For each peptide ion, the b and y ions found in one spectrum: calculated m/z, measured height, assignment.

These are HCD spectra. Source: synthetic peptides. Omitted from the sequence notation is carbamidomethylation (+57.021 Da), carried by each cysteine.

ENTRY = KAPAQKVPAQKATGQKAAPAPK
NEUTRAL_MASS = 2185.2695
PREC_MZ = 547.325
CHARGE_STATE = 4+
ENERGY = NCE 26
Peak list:
200.139/12% (b2)
244.166/8% (y2)
312.695/2% (b6++)
341.716/1% (y7++)
362.229/25% (b7++)
410.756/1% (b8++)
412.255/4% (y4)
446.274/1% (b9++)
483.293/3% (y5)
488.616/34% (y15+++)
496.288/6% (b5)
502.291/1% (b15+++)
520.298/2% (y11++)
521.639/6% (y16+++)
544.990/5% (b16+++)
554.330/5% (y6)
564.337/2% (y17+++)
568.669/1% (b17+++)
584.346/3% (y12++)
592.348/2% (b18+++)
607.023/2% (y18+++)
624.383/9% (b6)
624.699/1% (b19+++)
630.702/5% (y19+++)
648.375/13% (y13++)
663.053/100% (y20+++)
682.425/1% (y7)
683.894/3% (y14++)
686.732/33% (y21+++)
723.451/6% (b7)
732.420/80% (y15++)
752.933/2% (b15++)
781.954/5% (y16++)
846.002/3% (y17++)
968.552/2% (y10)
1039.589/2% (y11)

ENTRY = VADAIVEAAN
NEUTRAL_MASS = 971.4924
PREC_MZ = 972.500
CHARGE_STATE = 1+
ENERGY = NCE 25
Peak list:
133.061/3% (y1)
171.113/1% (b2)
204.098/4% (y2)
275.135/6% (y3)
286.140/7% (b3)
357.177/40% (b4)
404.178/10% (y4)
470.261/100% (b5)
503.246/28% (y5)
569.329/47% (b6)
616.330/3% (y6)
687.367/1% (y7)
698.372/45% (b7)
769.409/59% (b8)
840.446/34% (b9)

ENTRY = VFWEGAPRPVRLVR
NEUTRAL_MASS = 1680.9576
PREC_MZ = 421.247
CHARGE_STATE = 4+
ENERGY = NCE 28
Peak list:
175.119/1% (y1)
247.144/3% (b2)
374.240/8% (y10+++)
417.254/12% (y11+++)
479.281/100% (y12+++)
496.827/1% (y8++)
528.304/56% (y13+++)
560.857/10% (y10++)
625.378/12% (y11++)
718.418/3% (y12++)

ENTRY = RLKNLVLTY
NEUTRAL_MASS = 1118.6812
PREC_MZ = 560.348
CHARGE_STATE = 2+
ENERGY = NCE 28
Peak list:
182.081/29% (y1)
270.192/3% (b2)
283.129/98% (y2)
313.211/5% (b5++)
362.745/15% (b6++)
396.213/15% (y3)
398.287/5% (b3)
419.287/25% (b7++)
469.811/31% (b8++)
495.281/1% (y4)
512.330/5% (b4)
625.414/18% (b5)
724.483/80% (b6)
837.567/100% (b7)
938.615/10% (b8)

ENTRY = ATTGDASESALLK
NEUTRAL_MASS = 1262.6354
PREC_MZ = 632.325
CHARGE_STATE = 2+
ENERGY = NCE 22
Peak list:
147.113/9% (y1)
173.092/27% (b2)
260.197/10% (y2)
274.140/1% (b3)
331.161/4% (b4)
373.281/4% (y3)
444.318/4% (y4)
446.188/12% (b5)
517.225/7% (b6)
531.350/9% (y5)
546.283/100% (y11++)
596.806/16% (y12++)
604.257/3% (b7)
660.393/13% (y6)
747.425/37% (y7)
818.462/28% (y8)
933.489/21% (y9)
990.510/43% (y10)
1004.453/3% (b11)
1091.558/42% (y11)
1117.537/3% (b12)

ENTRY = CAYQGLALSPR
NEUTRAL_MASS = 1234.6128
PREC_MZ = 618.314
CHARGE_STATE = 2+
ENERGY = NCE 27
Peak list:
175.119/2% (y1)
232.075/66% (b2)
272.172/17% (y2)
359.204/30% (y3)
395.138/47% (b3)
421.248/1% (y8++)
472.288/19% (y4)
502.780/5% (y9++)
523.197/9% (b4)
543.325/40% (y5)
580.218/4% (b5)
656.409/14% (y6)
693.302/3% (b6)
713.430/100% (y7)
764.340/4% (b7)
841.489/64% (y8)
877.424/3% (b8)
1004.552/66% (y9)
1075.589/7% (y10)